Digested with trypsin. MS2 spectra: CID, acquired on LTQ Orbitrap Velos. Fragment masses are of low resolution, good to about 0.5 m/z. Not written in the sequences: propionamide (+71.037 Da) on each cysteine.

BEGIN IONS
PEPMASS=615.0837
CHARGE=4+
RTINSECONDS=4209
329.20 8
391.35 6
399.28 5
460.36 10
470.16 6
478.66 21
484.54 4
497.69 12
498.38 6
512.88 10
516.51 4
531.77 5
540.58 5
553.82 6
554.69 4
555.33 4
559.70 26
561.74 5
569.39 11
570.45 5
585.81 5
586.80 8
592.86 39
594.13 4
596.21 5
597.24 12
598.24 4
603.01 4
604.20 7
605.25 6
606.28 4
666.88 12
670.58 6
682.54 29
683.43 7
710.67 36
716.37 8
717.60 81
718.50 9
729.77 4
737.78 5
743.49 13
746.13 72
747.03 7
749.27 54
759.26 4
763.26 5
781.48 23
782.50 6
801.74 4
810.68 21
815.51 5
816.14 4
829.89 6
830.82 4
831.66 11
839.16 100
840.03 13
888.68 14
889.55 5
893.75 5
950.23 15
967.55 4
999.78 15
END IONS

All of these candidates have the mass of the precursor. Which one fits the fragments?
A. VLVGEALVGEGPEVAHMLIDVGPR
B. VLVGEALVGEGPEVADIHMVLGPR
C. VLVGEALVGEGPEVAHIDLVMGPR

Answer C: VLVGEALVGEGPEVAHIDLVMGPR. Matched ions (b and y): 20 for A, 21 for B and 24 for C.

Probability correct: 0.99
Fragment matches:
329.20 y3+
460.36 y4+
497.69 y14+++
498.38 b5+
512.88 b11++
559.70 y16+++ or y5+
569.39 b6+
570.45 b6+ iso1
592.86 y17+++
682.54 b7+
683.43 b7+ iso1
717.60 y13++
746.13 y14++
749.27 y22+++
781.48 b8+
782.50 b8+ iso1
810.68 y15++
839.16 y16++
888.68 y17++
893.75 b18++
950.23 b19++
967.55 b10+
999.78 b20++